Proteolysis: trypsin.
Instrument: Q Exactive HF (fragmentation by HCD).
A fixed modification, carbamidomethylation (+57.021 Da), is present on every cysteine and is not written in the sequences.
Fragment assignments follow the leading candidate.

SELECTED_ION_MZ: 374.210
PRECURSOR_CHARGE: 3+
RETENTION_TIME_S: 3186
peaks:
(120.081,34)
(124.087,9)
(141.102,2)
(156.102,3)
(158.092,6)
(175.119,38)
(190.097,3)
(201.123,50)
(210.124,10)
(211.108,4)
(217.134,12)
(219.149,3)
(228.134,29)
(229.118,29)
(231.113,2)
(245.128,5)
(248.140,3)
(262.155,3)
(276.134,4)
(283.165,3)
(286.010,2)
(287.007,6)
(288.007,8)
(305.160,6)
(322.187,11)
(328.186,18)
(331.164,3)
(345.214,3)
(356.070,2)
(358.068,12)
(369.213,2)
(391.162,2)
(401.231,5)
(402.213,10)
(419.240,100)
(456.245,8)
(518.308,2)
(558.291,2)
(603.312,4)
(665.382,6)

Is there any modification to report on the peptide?
None.

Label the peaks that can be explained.
ion	m/z
imm F	120.081
y(1)-NH3	158.092
y(1)	175.119
a(2)	201.123
y(3)(2+)	210.124
b(2)-H2O	211.108
internal PF-CO	217.134
internal VQ	228.134
b(2)	229.118
internal PF	245.128
internal QF-CO	248.140
internal QF	276.134
y(2)-NH3	305.160
y(2)	322.187
b(3)	328.186
y(3)-H2O	401.231
y(3)-NH3	402.213
y(3)	419.240
b(4)	456.245
y(4)	518.308
b(5)	603.312
y(5)	665.382

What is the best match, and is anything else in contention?
DIVQFVPFR 99%

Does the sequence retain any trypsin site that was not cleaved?
No.

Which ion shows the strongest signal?
The peak at m/z 419.240 is the ion y(3), which here means the last 3 residues (PFR), charge 1+.